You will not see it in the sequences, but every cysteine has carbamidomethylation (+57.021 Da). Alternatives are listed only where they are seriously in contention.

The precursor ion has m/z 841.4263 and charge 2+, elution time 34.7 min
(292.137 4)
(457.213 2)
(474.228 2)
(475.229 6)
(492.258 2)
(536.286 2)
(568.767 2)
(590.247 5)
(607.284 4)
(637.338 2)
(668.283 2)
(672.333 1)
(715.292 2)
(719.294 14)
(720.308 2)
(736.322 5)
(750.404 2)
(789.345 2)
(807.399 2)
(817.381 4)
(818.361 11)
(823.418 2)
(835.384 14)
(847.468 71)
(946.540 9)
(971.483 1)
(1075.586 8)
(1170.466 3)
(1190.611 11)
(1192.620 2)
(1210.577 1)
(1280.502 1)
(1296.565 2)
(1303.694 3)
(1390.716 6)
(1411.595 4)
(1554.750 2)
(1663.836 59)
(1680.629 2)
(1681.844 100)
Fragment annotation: 536.286 y4, 637.338 y5 +T, 750.404 y6 +I, 847.468 y7 +P, 946.540 y8 +V, 1075.586 y9 +E, 1190.611 y10 +D, 1303.694 y11 +I, 1390.716 y12 +S, 607.284 b5, 736.322 b6 +E, 835.384 b7 +V, 474.228 b4-H2O, 590.247 b5-NH3, 719.294 b6-NH3, 817.381 b7-H2O, 818.361 b7-NH3, 1681.844 precursor
Putative IDs:
* QYSIDEVPITFVDR: 99%
Modifications: none; Calculated mass: 1680.8359 Da; Share of listed intensity explained: 72%

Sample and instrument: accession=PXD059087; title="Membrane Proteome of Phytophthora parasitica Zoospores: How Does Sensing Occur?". This sample is of Phytophthora nicotianae origin. Experimental condition: material: zoospore flagella membrane fraction; time: zoospore stage; medium: V8 liquid medium, then 2% water agar for 7 days, zoospores released in water; extract: membrane-enriched (Mem-PER), SDS-PAGE gel band in-gel tryptic digest. Digested with trypsin. The spectra were recorded on timsTOF Pro.